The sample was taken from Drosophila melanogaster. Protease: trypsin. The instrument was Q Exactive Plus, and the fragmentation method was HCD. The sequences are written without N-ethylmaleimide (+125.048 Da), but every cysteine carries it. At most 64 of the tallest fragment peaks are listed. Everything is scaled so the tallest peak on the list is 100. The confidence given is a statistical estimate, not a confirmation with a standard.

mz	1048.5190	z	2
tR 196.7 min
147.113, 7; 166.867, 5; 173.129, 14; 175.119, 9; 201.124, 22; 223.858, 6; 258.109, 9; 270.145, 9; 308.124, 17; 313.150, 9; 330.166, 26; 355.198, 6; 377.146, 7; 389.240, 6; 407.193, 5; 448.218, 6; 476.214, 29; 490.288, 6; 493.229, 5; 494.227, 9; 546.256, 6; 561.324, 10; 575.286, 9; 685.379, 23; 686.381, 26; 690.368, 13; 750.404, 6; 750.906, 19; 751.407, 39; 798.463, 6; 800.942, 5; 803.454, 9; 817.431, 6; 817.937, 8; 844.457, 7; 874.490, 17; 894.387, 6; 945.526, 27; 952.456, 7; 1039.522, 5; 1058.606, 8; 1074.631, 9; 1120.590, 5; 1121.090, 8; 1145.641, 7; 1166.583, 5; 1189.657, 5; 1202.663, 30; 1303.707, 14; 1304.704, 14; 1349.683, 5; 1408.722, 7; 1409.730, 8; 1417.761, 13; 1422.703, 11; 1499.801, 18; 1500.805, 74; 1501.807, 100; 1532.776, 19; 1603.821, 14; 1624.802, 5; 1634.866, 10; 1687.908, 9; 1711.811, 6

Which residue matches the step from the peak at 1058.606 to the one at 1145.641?
The gap is 87.035, which matches serine (S), residue mass 87.032.

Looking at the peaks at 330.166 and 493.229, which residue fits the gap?
The gap equals 163.063 and corresponds to tyrosine (Y), which has a residue mass of 163.063.

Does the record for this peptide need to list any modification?
The answer is no.

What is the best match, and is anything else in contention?
SLEYADNTGSIAALEATLEK (0.99)

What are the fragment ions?
y12: 1202.663
y9: 945.526
b3: 330.166
b2: 201.124
y15: 1532.776
y8: 874.490
a2: 173.129
y16: 1603.821
y13 iso1: 1304.704
y13: 1303.707
y14: 1417.761
y6: 690.368
y5: 561.324
y7: 803.454
y10: 1058.606
y1: 147.113
y11: 1145.641
y4: 490.288
b8: 894.387
y3: 389.240
b5-H2O: 546.256
p-H2O++: 1039.522
b4: 493.229

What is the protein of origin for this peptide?
Trio (trio, Q7KY09), residues 739 to 758 (not unique: other genes encoding it, 1).

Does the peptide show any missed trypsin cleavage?
It has none.